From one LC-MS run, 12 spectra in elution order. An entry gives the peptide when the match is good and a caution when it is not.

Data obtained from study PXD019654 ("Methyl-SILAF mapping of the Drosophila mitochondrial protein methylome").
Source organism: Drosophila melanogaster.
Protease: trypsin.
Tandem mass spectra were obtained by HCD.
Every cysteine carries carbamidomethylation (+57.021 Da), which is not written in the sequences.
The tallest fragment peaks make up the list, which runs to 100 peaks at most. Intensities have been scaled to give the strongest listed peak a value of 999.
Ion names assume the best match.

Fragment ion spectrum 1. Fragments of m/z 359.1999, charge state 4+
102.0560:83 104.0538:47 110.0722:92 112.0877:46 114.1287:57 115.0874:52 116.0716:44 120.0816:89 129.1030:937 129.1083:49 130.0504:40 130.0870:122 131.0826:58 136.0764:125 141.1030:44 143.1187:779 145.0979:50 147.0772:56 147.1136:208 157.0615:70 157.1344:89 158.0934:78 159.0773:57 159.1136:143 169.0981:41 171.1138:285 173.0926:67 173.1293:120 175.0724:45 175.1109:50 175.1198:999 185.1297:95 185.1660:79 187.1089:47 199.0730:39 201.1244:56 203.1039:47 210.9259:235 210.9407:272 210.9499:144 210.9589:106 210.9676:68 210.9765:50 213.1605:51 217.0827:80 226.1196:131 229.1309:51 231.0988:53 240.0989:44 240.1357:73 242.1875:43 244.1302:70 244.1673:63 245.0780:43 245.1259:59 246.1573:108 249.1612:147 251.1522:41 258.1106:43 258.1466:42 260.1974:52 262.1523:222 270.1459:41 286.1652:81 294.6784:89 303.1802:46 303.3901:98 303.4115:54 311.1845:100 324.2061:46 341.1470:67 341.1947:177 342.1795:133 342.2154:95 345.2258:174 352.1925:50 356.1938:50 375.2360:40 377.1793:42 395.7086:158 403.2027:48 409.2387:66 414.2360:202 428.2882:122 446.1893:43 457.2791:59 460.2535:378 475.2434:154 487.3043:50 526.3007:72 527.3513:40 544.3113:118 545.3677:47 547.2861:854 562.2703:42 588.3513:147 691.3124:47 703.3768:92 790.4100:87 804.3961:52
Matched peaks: immonium R-NH3 112.0877 | b3-H2O 2+ 141.1030 | a2 143.1187 | y1-NH3 158.0934 | b2 171.1138 | y1 175.1198 | y2-NH3 229.1309 | int ASV-H2O 240.1357 | y2 246.1573 | int ASV 258.1466 | y5-NH3 2+ 286.1652 | y5 2+ 294.6784 | y3 345.2258 | y6 2+ 352.1925 | y7 2+ 395.7086 | int KDVA 414.2360 | int SDKD 446.1893 | b5 457.2791 | y4 460.2535 | b6-H2O 526.3007 | b6 544.3113 | y5 588.3513 | y6 703.3768 | y7 790.4100
Proposed sequence: GLKSASVSDKDVAR with an M+1 precursor (confidence 0.99)
Cleavages seen: 10 of 13

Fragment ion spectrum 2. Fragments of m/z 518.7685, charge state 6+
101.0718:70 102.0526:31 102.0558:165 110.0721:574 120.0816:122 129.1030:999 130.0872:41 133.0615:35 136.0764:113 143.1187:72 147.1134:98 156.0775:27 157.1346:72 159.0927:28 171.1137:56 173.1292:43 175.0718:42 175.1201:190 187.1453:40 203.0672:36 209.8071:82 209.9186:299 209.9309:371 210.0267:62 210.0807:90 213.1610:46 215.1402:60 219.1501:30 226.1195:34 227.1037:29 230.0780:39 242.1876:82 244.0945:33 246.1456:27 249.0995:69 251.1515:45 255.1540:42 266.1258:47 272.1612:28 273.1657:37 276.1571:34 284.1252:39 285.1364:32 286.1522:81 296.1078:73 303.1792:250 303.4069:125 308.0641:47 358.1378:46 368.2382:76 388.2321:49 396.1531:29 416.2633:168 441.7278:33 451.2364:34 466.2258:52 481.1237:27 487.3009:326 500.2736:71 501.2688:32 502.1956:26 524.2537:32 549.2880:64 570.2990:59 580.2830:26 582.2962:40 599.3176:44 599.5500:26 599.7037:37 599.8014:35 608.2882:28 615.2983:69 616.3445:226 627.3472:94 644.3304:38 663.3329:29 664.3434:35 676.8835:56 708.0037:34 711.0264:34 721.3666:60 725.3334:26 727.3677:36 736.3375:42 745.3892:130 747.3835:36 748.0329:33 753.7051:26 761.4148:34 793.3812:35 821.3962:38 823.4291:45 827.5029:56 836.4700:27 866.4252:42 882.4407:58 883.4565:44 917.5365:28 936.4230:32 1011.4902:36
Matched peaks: immonium Q 101.0718 | immonium E 102.0558 | immonium H 110.0721 | immonium F 120.0816 | y1 175.1201 | b2 242.1876 | y2-NH3 286.1522 | y2 303.1792 | int NDQ 358.1378 | int EHE 396.1531 | y3 416.2633 | y7 2+ 441.7278 | y4 487.3009 | y13 3+ 549.2880 | y9 2+ 570.2990 | b5-NH3 582.2962 | b5 599.3176 | y5 616.3445 | y6 745.3892 | y13 2+ 823.4291 | y7 882.4407 | y8 1011.4902
Proposed sequence: LKNDQIHQAEFHHQQIKEHEEAIQR with an M+1 precursor (confidence 0.95)
Cleavages seen: 12 of 24

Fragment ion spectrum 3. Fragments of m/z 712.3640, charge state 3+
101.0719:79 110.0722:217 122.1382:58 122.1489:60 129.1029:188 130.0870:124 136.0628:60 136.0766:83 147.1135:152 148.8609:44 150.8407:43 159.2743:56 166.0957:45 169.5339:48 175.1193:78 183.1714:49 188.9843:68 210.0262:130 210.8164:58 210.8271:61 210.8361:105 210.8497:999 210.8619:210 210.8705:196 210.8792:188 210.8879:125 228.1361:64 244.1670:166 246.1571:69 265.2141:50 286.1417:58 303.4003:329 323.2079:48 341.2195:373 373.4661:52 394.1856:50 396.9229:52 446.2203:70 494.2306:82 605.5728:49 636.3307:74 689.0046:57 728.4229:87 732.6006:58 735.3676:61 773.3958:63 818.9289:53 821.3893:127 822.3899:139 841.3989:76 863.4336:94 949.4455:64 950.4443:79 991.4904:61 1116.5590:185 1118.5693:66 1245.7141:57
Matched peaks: immonium Q 101.0719 | immonium H 110.0722 | y1-H2O 129.1029 | y1-NH3 130.0870 | immonium Y 136.0766 | y1 147.1135 | y4 494.2306 | b10 2+ 636.3307 | y6 735.3676 | y7 863.4336 | y8 991.4904
Proposed sequence: RKHENTYTLQQQIDMTK with an M+1 precursor (confidence 0.90)
Cleavages seen: 5 of 16

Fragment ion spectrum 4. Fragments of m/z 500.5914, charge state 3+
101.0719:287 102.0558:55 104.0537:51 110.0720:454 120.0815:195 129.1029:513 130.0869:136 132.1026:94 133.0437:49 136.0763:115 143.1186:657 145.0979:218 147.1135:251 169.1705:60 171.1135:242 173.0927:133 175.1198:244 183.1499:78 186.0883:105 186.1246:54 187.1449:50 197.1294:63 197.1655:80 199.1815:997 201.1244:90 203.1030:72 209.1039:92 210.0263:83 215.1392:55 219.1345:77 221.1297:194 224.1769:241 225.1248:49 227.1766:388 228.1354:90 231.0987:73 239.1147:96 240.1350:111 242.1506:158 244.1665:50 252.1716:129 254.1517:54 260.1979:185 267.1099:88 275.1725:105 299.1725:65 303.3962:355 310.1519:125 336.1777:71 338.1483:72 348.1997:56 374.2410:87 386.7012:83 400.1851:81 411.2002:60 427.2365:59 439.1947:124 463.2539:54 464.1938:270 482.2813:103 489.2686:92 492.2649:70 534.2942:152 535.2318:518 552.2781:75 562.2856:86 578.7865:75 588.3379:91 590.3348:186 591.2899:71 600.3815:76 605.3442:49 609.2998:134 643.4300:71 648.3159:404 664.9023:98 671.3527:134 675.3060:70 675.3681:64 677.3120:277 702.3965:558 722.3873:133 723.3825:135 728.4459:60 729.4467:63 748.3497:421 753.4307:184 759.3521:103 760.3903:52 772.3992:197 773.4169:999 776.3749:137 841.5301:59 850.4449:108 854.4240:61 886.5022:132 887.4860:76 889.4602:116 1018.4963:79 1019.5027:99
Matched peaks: immonium Q 101.0719 | immonium E 102.0558 | immonium H 110.0720 | immonium C(cam) 133.0437 | a2 143.1186 | b2 171.1135 | y1 175.1198 | a3 244.1665 | b3-H2O 254.1517 | int TAH 310.1519 | int AHE 338.1483 | int TAHE 439.1947 | y3 464.1938 | y4 535.2318 | b6-H2O 591.2899 | b6 609.2998 | y5 648.3159 | b7 722.3873 | y6-NH3 759.3521 | y6 776.3749 | b8 850.4449 | y7 889.4602 | y8 1018.4963 | y8 13C 1019.5027
Proposed sequence: GLTAHEIQLACER with an M+2 precursor (confidence 0.99)
Cleavages seen: 8 of 12

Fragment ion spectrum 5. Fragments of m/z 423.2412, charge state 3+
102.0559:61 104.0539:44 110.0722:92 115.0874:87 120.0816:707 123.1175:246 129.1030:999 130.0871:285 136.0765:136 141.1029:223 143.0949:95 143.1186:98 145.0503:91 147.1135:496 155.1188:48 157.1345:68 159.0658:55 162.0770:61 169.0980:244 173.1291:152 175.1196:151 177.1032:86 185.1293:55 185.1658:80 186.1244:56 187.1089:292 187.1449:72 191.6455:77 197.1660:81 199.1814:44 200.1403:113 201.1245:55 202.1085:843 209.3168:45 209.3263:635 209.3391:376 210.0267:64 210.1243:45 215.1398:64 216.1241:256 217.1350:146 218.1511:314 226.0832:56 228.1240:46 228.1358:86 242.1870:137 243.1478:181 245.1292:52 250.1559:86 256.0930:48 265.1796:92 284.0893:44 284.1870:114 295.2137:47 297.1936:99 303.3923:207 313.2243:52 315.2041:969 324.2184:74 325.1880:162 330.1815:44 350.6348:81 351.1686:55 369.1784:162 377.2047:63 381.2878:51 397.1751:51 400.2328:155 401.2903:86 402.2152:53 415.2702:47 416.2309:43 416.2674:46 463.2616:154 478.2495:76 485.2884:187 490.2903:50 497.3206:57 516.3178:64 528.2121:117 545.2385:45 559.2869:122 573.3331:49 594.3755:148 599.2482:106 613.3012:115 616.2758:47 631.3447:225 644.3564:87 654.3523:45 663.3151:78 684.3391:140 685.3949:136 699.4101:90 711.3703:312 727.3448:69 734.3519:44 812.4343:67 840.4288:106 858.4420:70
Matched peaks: immonium E 102.0559 | immonium F 120.0816 | y1-H2O 129.1030 | y1-NH3 130.0871 | y1 147.1135 | y2-H2O 200.1403 | y2-NH3 201.1245 | y2 218.1511 | b2 242.1870 | int GD[Dehydrated]E 284.0893 | b3-H2O 295.2137 | y3-H2O 297.1936 | b3 313.2243 | y3 315.2041 | int GD[Dehydrated]EL 397.1751 | y9 2+ 478.2495 | int PFGD[Dehydrated]E 528.2121 | y6 654.3523 | a8 812.4343 | b8 840.4288 | y8 858.4420
Proposed sequence: LKAPFGD[Dehydrated]ELPAK (confidence 0.70); LKAPFGDE[Dehydrated]LPAK (confidence 0.20)
These differ only in where the modification sits.

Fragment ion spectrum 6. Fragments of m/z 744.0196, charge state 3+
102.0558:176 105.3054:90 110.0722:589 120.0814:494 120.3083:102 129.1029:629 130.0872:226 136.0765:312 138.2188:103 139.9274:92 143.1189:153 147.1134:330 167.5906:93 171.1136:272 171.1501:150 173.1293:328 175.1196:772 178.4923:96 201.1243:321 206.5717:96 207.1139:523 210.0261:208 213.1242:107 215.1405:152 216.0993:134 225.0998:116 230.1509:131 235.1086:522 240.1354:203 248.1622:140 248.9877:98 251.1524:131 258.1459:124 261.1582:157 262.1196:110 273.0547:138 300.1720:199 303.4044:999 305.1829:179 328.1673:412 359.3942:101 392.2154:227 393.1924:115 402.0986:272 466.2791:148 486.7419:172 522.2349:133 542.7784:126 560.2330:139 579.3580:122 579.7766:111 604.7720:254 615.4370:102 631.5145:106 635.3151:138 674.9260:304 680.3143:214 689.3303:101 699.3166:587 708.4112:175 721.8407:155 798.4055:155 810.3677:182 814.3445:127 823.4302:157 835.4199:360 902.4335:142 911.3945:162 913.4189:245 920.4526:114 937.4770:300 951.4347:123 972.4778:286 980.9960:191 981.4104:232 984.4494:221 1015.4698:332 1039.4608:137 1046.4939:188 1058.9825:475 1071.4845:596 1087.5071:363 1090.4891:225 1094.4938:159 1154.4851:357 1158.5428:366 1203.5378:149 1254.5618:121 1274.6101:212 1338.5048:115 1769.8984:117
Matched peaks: immonium E 102.0558 | immonium H 110.0722 | immonium Y 136.0765 | a2 173.1293 | y1 175.1196 | b2 201.1243 | int SGA 216.0993 | a3 230.1509 | b3-H2O 240.1354 | b3 258.1459 | y10 2+ 604.7720 | y5 699.3166 | b8 810.3677 | y6 814.3445 | y16 2+ 951.4347 | y8 984.4494 | y18 2+ 1015.4698 | y19 2+ 1058.9825 | y9 1071.4845
Proposed sequence: ISGASEKDIVHSGLDYTMER with a sodium ion in place of a proton (+21.982 Da); the site is not settled (confidence 0.90)

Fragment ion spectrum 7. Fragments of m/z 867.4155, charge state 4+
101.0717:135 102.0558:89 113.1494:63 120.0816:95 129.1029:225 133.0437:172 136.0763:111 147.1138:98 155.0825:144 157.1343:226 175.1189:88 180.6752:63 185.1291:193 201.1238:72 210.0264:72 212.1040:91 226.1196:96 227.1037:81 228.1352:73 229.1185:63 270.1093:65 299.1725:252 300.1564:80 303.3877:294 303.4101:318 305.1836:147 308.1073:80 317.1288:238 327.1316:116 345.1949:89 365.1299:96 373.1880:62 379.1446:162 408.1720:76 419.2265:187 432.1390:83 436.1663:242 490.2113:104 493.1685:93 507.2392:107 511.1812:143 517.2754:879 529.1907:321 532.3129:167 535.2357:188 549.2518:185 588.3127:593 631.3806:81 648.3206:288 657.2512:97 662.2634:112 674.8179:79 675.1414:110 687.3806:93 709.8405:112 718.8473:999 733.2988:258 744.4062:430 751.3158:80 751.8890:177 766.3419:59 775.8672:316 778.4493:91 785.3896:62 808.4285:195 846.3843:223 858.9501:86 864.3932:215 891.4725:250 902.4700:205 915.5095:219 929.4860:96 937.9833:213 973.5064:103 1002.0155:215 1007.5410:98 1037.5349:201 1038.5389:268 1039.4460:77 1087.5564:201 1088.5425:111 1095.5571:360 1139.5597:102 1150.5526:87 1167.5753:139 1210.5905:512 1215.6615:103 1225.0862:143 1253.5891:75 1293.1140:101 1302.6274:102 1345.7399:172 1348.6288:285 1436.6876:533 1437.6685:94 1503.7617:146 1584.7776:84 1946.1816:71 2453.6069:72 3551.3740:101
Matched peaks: immonium E 102.0558 | immonium F 120.0816 | a2 129.1029 | immonium C(cam) 133.0437 | y1 147.1138 | int PGN[Deamidated] 270.1093 | y3 305.1836 | b3 317.1288 | int PGN[Deamidated]G 327.1316 | int GCF 365.1299 | int CFA 379.1446 | y4 419.2265 | int GCFA 436.1663 | a5 507.2392 | int PGN[Deamidated]GSD 529.1907 | y5 532.3129 | b5 535.2357 | y6 631.3806 | b6 648.3206 | y14 2+ 751.8890 | y7 778.4493 | y15 2+ 808.4285 | b8-H2O 846.3843 | y16 2+ 858.9501 | b8 864.3932 | y17 2+ 902.4700 | y8 915.5095 | y18 2+ 937.9833 | y19 2+ 973.5064 | y20 2+ 1002.0155 | y21 2+ 1037.5349 | y10 1087.5564 | y11 1215.6615 | y27-NH3 2+ 1293.1140
Proposed sequence: VGCFALSEPGN[Deamidated]GSDAGAASTIATDKGDHFVLNGTK with an M+1 precursor (confidence 0.85); another sequence or form (confidence 0.15)
Cleavages seen: 21 of 34

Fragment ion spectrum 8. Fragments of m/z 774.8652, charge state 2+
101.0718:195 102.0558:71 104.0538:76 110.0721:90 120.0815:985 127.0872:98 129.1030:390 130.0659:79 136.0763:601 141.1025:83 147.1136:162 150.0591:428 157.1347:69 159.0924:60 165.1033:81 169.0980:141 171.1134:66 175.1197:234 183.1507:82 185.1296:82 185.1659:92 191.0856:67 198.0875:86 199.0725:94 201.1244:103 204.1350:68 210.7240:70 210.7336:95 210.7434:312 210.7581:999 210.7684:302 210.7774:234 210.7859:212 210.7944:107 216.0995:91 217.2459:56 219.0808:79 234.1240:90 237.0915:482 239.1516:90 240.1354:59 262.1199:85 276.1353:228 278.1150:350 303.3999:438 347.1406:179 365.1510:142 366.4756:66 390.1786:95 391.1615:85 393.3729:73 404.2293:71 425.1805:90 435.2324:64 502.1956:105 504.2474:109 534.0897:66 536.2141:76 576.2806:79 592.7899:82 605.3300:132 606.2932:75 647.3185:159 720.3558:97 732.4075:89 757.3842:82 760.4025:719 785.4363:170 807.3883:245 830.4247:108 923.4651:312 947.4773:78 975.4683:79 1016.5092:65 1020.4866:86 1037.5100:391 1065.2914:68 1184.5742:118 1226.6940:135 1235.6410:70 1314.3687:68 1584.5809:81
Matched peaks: immonium Q 101.0718 | immonium M 104.0538 | immonium F 120.0815 | immonium Y 136.0763 | y1 150.0591 | y2-H2O 219.0808 | y2 237.0915 | b2-H2O 239.1516 | b2-NH3 240.1354 | y3-H2O 347.1406 | y3 365.1510 | int NFQ 390.1786 | int FGDA 391.1615 | b3 404.2293 | int YNF 425.1805 | b5 576.2806 | b10 2+ 592.7899 | b6 647.3185 | a7 732.4075 | b7 760.4025 | b8 923.4651 | b9-NH3 1020.4866 | b9 1037.5100 | b10 1184.5742
Proposed sequence: KQFGDAIYNFQSM (confidence 0.99)
Mass error: +5.2 ppm; Cleavages seen: 9 of 12

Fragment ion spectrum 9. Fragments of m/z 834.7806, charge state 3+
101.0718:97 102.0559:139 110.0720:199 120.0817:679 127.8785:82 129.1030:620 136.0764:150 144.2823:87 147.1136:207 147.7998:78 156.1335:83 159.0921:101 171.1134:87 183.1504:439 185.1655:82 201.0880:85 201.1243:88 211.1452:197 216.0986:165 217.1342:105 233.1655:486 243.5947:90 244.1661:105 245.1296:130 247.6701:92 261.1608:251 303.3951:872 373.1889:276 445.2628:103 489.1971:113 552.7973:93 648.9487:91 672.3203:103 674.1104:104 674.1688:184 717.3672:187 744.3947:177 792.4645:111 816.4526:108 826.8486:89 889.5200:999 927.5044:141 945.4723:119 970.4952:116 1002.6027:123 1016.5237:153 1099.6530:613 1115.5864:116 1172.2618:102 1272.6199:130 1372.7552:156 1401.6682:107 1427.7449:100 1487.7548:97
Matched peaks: immonium Q 101.0718 | immonium E 102.0559 | immonium F 120.0817 | y1-H2O 129.1030 | y1 147.1136 | immonium W 159.0921 | b2-NH3 211.1452 | int PFQ 373.1889 | y8 2+ 445.2628 | y7 792.4645 | y8 889.5200 | b9 970.4952 | y9 1002.6027 | y10 1099.6530 | b12 1272.6199 | b13 1401.6682
Proposed sequence: VKAGEWELGSTNEPLPFQLTGVK with an M+2 precursor (confidence 0.90)
Cleavages seen: 7 of 22

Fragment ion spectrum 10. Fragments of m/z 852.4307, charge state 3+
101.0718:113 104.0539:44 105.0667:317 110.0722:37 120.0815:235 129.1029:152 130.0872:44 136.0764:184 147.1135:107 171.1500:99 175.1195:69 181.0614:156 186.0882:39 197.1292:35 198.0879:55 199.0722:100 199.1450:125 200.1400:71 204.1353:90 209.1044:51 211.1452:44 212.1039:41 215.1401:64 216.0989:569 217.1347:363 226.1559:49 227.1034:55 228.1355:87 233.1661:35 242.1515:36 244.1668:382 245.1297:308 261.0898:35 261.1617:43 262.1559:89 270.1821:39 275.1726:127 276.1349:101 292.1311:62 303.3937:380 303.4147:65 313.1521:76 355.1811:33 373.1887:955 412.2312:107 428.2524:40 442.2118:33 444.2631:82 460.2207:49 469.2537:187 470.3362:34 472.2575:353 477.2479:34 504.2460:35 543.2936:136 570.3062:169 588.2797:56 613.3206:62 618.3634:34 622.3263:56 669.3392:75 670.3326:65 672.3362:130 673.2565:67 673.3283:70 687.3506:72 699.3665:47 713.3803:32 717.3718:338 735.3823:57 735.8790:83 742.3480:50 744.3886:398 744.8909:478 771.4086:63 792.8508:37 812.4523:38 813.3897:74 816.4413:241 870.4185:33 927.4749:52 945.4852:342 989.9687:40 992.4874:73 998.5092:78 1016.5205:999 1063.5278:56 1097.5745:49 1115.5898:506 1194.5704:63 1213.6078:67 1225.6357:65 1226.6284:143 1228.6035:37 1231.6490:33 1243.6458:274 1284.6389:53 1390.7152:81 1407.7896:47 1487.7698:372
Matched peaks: immonium Q 101.0718 | immonium M 104.0539 | immonium F 120.0815 | y1-H2O 129.1029 | y1-NH3 130.0872 | immonium Y 136.0764 | y1 147.1135 | a2 171.1500 | b2 199.1450 | y2-H2O 226.1559 | y2 244.1668 | b3 270.1821 | b5 428.2524 | y5 618.3634 | b8 699.3665 | b9 812.4523 | y8 992.4874 | y9 1063.5278 | y10 1194.5704
Proposed sequence: VVAGTDVGIAANYQMANMEQFVPK with an M+2 precursor (confidence 0.85); another sequence or form (confidence 0.15)
Cleavages seen: 11 of 23

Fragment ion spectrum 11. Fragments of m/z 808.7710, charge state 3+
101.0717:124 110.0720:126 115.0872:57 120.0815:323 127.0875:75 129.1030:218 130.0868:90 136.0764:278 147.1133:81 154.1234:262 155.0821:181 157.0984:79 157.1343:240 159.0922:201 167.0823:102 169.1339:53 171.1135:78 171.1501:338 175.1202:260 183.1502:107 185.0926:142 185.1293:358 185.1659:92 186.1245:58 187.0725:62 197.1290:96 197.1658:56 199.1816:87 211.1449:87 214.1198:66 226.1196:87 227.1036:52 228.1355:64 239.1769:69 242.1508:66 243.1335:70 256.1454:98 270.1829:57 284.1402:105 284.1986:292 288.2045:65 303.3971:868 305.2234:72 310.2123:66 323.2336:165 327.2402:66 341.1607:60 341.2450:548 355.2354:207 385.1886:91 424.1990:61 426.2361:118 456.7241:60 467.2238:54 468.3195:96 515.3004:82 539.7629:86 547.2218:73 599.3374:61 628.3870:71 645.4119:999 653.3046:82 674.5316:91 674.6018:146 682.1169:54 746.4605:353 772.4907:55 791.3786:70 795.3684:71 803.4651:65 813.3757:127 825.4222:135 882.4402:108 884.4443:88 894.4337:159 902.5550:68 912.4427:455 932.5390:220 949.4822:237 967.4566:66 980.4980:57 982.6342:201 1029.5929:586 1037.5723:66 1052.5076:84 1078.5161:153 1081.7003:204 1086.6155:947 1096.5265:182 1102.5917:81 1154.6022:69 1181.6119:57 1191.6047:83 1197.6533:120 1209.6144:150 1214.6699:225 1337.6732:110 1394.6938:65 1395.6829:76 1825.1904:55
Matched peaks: immonium Q 101.0717 | immonium H 110.0720 | immonium F 120.0815 | int GP-CO 127.0875 | int GP 155.0821 | int PS-CO 157.0984 | immonium W 159.0922 | int PS-H2O 167.0823 | int VP-CO 169.1339 | y1 175.1202 | int PS 185.0926 | int VP 197.1290 | int IQ 242.1508 | int PW-CO 256.1454 | int PW 284.1402 | y2 288.2045 | int GPW 341.1607 | int PWT 385.1886 | int PSIQ 426.2361 | b7 2+ 456.7241 | int HTEV 467.2238 | y8 2+ 515.3004 | b9-H2O 2+ 539.7629 | y5-NH3 628.3870 | y5 645.4119 | y6 746.4605 | b6-H2O 795.3684 | b6 813.3757 | a7 884.4443 | b7-H2O 894.4337 | b7 912.4427 | y7 932.5390 | y8 1029.5929 | b9-H2O 1078.5161 | y9 1086.6155 | b9 1096.5265 | a10 1181.6119 | b10-H2O 1191.6047 | y10-NH3 1197.6533 | b10 1209.6144 | y10 1214.6699 | b11 1337.6732 | b12 1394.6938
Proposed sequence: KMWHTEVPSIQGPWTPFLLR with an M+1 precursor (confidence 0.99)
Cleavages seen: 11 of 19

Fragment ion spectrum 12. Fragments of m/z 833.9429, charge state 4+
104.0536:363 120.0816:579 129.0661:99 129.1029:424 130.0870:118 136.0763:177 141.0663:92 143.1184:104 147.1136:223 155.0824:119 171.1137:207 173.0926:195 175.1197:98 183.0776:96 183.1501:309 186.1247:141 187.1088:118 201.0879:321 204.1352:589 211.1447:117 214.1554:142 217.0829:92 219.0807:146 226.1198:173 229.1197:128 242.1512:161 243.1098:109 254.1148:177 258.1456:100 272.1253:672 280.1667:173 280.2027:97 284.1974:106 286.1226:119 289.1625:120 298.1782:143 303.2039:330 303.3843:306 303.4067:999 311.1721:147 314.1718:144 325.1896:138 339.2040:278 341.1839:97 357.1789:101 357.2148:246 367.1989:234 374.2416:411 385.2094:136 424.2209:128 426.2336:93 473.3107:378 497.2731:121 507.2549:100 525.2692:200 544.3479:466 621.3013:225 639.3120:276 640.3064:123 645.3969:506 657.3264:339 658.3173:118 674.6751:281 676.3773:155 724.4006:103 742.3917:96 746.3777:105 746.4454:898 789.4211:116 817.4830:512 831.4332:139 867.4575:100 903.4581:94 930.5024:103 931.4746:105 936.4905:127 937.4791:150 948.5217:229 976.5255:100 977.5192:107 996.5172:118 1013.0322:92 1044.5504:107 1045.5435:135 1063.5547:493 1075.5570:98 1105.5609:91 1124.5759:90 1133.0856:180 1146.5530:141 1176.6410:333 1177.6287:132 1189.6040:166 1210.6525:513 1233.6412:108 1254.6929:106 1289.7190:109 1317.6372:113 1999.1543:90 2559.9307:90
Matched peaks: immonium M 104.0536 | immonium F 120.0816 | int GA 129.0661 | y1-H2O 129.1029 | y1-NH3 130.0870 | int LG-CO 143.1184 | y1 147.1136 | int LG 171.1137 | a2 173.0926 | b2-H2O 183.0776 | int PL-CO 183.1501 | y2-H2O 186.1247 | y2-NH3 187.1088 | b2 201.0879 | y2 204.1352 | int PL 211.1447 | int LD 229.1197 | int ALG 242.1512 | int GAN 243.1098 | b3-H2O 254.1148 | int SLG 258.1456 | b3 272.1253 | int PLS-H2O 280.1667 | int PLS 298.1782 | y3 303.2039 | int NPL 325.1896 | y4-NH3 357.2148 | b4-H2O 367.1989 | y4 374.2416 | b4 385.2094 | b5-H2O 424.2209 | int TNPL 426.2336 | y5 473.3107 | b6-H2O 525.2692 | y6 544.3479 | b7-H2O 639.3120 | y7 645.3969 | b7 657.3264 | y8 746.4454 | y9 817.4830 | b9 867.4575 | b10-H2O 936.4905 | y10 948.5217 | y19 2+ 976.5255 | y32 3+ 1044.5504 | y11-H2O 1045.5435 | y11 1063.5547 | y23 2+ 1133.0856 | y12 1176.6410 | b13-H2O 1177.6287 | y13 1289.7190
Proposed sequence: EAALGTNPLSLGANATNGDKFLLDMATTAVAVGK with an M+1 precursor (confidence 0.98)
Cleavages seen: 20 of 33